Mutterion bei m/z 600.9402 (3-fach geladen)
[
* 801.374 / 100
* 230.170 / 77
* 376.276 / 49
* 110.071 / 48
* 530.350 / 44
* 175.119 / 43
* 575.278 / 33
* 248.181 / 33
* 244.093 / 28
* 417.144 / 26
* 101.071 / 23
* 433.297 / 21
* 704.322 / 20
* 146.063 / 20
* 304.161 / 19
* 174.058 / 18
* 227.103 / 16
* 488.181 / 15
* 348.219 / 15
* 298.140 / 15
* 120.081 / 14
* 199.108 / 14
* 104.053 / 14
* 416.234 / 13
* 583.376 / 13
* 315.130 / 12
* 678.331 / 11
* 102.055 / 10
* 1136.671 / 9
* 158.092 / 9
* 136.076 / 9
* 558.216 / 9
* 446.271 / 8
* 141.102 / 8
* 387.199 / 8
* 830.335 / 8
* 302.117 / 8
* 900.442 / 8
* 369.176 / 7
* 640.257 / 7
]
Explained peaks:
175.119: y1 +R
304.161: y2 +E
575.278: y5 +AAE
704.322: y6 +E
801.374: y7 +P
900.442: y8 +V
174.058: b1 +(+42.01)-M
302.117: b2 +Q
417.144: b3 +D
488.181: b4 +A
830.335: b7 +ENV
158.092: y1-NH3
146.063: a1
298.140: int(PEA)
315.130: int(QDA)
369.176: int(PEAA)
101.071: imm(Q)
102.055: imm(E)
104.053: imm(M)
Best match: (+42.01)-MQDAENVAVPEAAEER
Conf.: 99%
Modifications: acetylation on the N-terminus
Calculated mass: 1799.7996 Da
Intensity explained: 47%
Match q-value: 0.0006
Source protein: Eukaryotic translation initiation factor 3 subunit B (EIF3B, P55884)
Protein positions: 1-16
Species: Homo sapiens
Stretches of unproven order: E5-V7, A12-E14

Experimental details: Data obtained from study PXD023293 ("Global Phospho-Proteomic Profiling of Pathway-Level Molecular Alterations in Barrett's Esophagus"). Organism of origin: Homo sapiens. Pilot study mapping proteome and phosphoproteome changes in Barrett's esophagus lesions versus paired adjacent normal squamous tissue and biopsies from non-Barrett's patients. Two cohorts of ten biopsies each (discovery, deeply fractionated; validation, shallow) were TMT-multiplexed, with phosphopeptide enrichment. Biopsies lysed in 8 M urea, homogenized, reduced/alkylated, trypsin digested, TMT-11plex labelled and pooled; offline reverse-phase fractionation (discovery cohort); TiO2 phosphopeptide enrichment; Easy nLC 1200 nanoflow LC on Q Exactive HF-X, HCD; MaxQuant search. Conditions of this sample: material: esophageal biopsy; multiplexed: Barrett's esophagus, paired adjacent normal and non-Barrett's control biopsies. Digestion protease: trypsin. Recorded on Q Exactive HF-X. Charge deconvolution was applied to those fragments whose charge was readable.